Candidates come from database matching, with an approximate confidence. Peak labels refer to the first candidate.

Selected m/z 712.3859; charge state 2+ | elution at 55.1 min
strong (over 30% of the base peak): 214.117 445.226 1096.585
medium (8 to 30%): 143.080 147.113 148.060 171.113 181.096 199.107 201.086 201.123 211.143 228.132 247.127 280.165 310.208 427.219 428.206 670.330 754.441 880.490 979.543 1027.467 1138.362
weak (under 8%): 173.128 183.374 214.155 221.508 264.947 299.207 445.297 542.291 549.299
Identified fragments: {"y1": 148.060, "y2": 247.127, "y4": 445.226, "y7": 754.441, "b2": 201.086, "b4": 428.206, "b6": 670.330, "b9": 979.543, "y4-H2O": 427.219, "internal PT-CO": 171.113, "internal TV-CO": 173.128, "internal PT-H2O": 181.096, "internal PT": 199.107, "internal TV": 201.123, "internal PL": 211.143, "internal VQ": 228.132, "internal PLV": 310.208}
Hits:
1. AEVQLEPLVPTVE (0.99)
Modifications: none | Share of listed intensity explained: 63% | Bonds covered: 6 of 12 | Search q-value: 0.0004 | Observed mass: 1422.757 Da

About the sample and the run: Origin (species): Caenorhabditis elegans. Sample details: material: embryos; treatment: heat stress (26 °C); extract: GFP-Trap immunoprecipitation. The protease used was trypsin. Fragmentation: HCD; instrument: Orbitrap Exploris 480.